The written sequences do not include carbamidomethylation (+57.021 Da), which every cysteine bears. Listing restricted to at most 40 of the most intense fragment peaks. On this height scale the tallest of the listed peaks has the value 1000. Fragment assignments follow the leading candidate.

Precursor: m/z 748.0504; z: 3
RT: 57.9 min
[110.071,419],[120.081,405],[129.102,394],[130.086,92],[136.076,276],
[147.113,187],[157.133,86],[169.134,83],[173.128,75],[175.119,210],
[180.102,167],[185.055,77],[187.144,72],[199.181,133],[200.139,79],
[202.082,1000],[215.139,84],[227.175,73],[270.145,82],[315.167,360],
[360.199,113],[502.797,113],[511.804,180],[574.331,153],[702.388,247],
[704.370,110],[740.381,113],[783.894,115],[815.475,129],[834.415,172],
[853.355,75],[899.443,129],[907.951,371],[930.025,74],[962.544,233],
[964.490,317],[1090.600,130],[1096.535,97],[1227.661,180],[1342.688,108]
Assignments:
202.082: b2
110.071: imm H
120.081: imm F
907.951: y15 2+
315.167: b3
964.490: y16 2+
702.388: y6
962.544: y8
175.119: y1
1227.661: y10
834.415: y14 2+
574.331: y5
199.181: int II-CO
1090.600: y9
815.475: y7
899.443: y15-NH3 2+
783.894: y13 2+
740.381: y12 2+
360.199: y3
1342.688: y11
215.139: int TI
185.055: b2-NH3
227.175: int II
187.144: int TI-CO
Proposed peptide: SNIIFTSHDHQFIQTIANR
Estimated confidence: very strong
Could also be: -
Modifications: none | Error: +0.1 ppm | Explained intensity: 71% | Cleavages seen: 15 of 18 | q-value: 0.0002 | Precursor neutral mass: 2241.129 Da

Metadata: Cleavage enzyme: trypsin. Measured on Orbitrap Exploris 480 (HCD).